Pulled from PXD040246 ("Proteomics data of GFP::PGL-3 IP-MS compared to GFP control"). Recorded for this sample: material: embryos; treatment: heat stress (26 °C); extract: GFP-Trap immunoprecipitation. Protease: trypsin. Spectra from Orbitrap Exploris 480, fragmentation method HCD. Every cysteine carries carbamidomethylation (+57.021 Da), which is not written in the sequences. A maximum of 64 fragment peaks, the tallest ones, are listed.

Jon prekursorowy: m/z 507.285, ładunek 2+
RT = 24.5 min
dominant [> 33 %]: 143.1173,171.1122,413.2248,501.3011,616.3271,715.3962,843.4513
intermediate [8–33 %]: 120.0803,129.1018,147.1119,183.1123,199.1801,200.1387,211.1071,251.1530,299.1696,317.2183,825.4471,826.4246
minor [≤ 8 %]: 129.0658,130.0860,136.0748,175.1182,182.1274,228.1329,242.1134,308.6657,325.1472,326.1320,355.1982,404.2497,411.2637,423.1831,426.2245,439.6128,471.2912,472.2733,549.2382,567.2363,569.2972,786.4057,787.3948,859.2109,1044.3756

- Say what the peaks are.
  y1 +K (147.1119), y3 +GL (317.2183), y4 +S (404.2497), y5 +P (501.3011), y5²⁺ (251.1530), y6 +D (616.3271), y6²⁺ (308.6657), y7 +V (715.3962), y8 +Q (843.4513), b2 +AV (171.1122), b3 +Q (299.1696), y1-H2O (129.1018), y1-NH3 (130.0860), y8-H2O (825.4471), y8-NH3 (826.4246), y8-H2O²⁺ (413.2248), a2 (143.1173), internal VQ-CO (200.1387), internal VQ (228.1329), internal PSG (242.1134), internal PSGL (355.1982)

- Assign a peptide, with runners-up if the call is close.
  AVQVDPSGLK
Probability correct: 0.99
Alternative assignments: none

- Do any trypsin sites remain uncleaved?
  It has none.

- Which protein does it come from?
  Tar DNA-binding protein homolog 1 (tdp-1, D0VWM8), residues 95 to 104.